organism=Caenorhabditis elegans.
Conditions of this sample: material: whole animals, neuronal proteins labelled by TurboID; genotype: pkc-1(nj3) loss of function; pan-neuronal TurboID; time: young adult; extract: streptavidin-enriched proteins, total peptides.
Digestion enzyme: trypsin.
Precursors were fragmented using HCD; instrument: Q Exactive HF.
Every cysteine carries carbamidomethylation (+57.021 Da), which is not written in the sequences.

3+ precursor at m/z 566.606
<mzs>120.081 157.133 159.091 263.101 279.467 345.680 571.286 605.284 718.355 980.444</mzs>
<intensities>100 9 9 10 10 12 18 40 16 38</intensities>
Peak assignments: 605.284 = y5+; 571.286 = b5+; 718.355 = b6+ +F; 980.444 = b8+ +FD; 263.101 = int FD; 120.081 = Imm-F
Rank 1: GEREVFFDLNGQMR (strong)
Modifications: none
Chemical formula: C73H112N22O23S
Matched intensity: 85%
Cleavages seen: 4 of 13
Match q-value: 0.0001
Protein: Pyruvate carboxylase 1 (pyc-1, O17732)
Observed mass: 1696.796 Da
Order not shown by the fragments: G1-V5, F7-D8, N10-R14